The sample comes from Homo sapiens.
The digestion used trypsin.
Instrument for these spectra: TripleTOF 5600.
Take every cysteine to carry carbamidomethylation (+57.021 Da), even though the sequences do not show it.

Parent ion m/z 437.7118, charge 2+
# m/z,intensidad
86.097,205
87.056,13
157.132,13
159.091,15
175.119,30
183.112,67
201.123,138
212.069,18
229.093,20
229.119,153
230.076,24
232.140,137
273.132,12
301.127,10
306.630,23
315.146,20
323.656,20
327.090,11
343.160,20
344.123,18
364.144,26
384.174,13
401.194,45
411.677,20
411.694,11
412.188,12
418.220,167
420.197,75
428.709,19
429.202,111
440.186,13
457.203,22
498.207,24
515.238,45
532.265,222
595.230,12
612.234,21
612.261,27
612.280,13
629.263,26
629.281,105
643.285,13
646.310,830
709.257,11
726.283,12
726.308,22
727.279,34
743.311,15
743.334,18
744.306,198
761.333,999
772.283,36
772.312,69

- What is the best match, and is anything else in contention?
  LDNNWGR (0.99)

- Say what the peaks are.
  imm(L/I) = 86.097 | imm(N) = 87.056 | imm(W) = 159.091 | y1 = 175.119 | a2 = 201.123 | int. NN = 229.093 | b2 = 229.119 | int. DN = 230.076 | y2 = 232.140 | int. NW-CO = 273.132 | int. NW = 301.127 | y5-NH3²⁺ = 315.146 | y5²⁺ = 323.656 | b3 = 343.160 | int. DNN = 344.123 | y3-NH3 = 401.194 | y3 = 418.220 | parent-H2O²⁺ = 428.709 | parent-NH3²⁺ = 429.202 | b4-NH3 = 440.186 | b4 = 457.203 | y4-NH3 = 515.238 | y4 = 532.265 | y5-NH3 = 629.281 | b5 = 643.285 | y5 = 646.310 | y6-H2O = 743.311 | y6-NH3 = 744.306 | y6 = 761.333

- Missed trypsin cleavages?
  There are none.

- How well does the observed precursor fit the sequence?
  The error is -0.3 ppm relative to the theoretical m/z of 437.7119.